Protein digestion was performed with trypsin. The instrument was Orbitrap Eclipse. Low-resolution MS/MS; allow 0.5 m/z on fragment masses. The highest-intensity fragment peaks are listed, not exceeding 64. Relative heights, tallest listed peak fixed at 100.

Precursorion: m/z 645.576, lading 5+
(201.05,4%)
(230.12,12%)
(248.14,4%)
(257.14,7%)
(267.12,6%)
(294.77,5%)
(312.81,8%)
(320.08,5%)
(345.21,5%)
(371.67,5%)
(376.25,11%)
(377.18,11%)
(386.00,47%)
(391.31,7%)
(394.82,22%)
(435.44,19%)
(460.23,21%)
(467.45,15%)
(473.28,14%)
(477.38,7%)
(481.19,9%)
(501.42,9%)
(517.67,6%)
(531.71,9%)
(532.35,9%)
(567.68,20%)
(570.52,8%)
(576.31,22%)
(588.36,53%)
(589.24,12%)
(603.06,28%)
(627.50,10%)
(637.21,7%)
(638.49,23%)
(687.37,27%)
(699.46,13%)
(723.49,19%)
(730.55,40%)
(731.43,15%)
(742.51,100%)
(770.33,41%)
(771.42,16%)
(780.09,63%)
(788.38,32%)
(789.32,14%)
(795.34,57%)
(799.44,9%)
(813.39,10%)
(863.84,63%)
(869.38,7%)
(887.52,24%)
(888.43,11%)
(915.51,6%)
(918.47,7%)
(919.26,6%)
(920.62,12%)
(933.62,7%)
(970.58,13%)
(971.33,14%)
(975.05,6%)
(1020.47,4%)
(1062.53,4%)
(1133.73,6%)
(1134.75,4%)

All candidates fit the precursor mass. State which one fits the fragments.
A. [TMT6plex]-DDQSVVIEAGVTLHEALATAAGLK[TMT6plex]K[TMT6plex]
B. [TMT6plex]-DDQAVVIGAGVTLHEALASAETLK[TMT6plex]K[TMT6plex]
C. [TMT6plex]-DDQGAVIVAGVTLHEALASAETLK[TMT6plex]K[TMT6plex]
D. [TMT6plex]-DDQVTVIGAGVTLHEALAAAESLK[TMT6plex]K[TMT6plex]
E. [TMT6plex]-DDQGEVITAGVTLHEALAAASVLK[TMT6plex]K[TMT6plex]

D fits best.

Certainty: high, 99%
Fragment annotation: 742.51 (y18 3+); 780.09 (y19 3+); 863.84 (y12 2+); 795.34 (y11 2+); 588.36 (b3); 770.33 (b5-H2O); 730.55 (y10 2+); 788.38 (b5); 603.06 (y7 2+); 687.37 (b4); 887.52 (b6); 638.49 (y8 2+); 394.82 (b5 2+); 576.31 (y12 3+); 460.23 (b2); 567.68 (y6 2+); 723.49 (y17 3+); 467.45 (y4 2+); 789.32 (b5 iso1); 970.58 (y14 2+); 699.46 (y16 3+); 589.24 (b3 iso1); 376.25 (y1); 888.43 (b6 iso1); 869.38 (b6-H2O); 933.62 (y4); 918.47 (b16 2+); 1133.73 (y6); 975.05 (b17 2+); 345.21 (b1); 1134.75 (y6 iso1)